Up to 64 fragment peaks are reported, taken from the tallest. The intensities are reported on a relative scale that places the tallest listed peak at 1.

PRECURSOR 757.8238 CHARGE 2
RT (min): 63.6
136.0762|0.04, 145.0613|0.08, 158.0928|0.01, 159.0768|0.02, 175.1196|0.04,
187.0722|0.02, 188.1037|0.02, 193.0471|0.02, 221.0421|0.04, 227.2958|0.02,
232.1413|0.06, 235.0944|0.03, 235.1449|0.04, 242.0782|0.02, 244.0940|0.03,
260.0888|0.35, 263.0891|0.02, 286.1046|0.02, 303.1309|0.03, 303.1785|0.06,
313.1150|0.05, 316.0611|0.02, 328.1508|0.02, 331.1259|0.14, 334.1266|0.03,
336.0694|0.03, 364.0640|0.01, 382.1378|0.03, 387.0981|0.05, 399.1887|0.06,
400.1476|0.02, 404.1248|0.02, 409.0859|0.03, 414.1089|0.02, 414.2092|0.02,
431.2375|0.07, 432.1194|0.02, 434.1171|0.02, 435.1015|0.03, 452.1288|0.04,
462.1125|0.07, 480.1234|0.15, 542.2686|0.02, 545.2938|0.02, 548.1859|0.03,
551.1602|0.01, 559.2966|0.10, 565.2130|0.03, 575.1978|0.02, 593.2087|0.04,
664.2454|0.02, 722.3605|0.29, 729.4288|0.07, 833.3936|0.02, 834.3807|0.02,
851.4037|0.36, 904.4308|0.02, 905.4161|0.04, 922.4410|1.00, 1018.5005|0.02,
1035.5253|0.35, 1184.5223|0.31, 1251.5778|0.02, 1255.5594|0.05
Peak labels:
y1: 175.1196
y2: 232.1413
y3: 303.1785
y4: 431.2375
y5: 559.2966
y6: 722.3605
y7: 851.4037
y8: 922.4410
y9: 1035.5253
y10: 1184.5223
y11: 1255.5594
b2: 145.0613
b3: 260.0888
b4: 331.1259
b5: 480.1234
b6: 593.2087
b7: 664.2454
y1-NH3: 158.0928
y4-NH3: 414.2092
y5-NH3: 542.2686
y7-H2O: 833.3936
y7-NH3: 834.3807
y8-H2O: 904.4308
y8-NH3: 905.4161
y9-NH3: 1018.5005
b3-H2O: 242.0782
b4-H2O: 313.1150
b5-H2O: 462.1125
b6-H2O: 575.1978
a4: 303.1309
a5: 452.1288
a6: 565.2130
int(DA-CO): 159.0768
int(DA): 187.0722
int(AC[Methylthio]-CO): 193.0471
int(AC[Methylthio]): 221.0421
int(C[Methylthio]I-CO): 235.0944
int(GDA): 244.0940
int(C[Methylthio]I): 263.0891
int(AC[Methylthio]I): 334.1266
int(DAC[Methylthio]): 336.0694
imm(Y): 136.0762
Proposed sequence: SGDAC[Methylthio]IAEYQQAGR (99%)
Elemental formula: C60H95N19O23S2; Theoretical neutral mass: 1513.6290 Da; Precursor error: +2.7 ppm; Bond coverage: 12 of 13; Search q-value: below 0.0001; Source protein: Bifunctional ligase/repressor BirA (birA, P06709); Position in protein: 103-116; Observed mass: 1513.633 Da; Residues the ladder does not order: S1-G2

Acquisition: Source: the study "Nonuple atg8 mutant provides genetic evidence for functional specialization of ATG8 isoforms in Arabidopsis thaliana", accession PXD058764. The sample was taken from Arabidopsis thaliana. The sample: strain: Col-0; material: seedlings, 7-day-old; extract: streptavidin pull-down of biotinylated proteins, on-bead trypsin digest. Cleaved with trypsin. Note that the data were acquired on Orbitrap Exploris 480 with HCD fragmentation.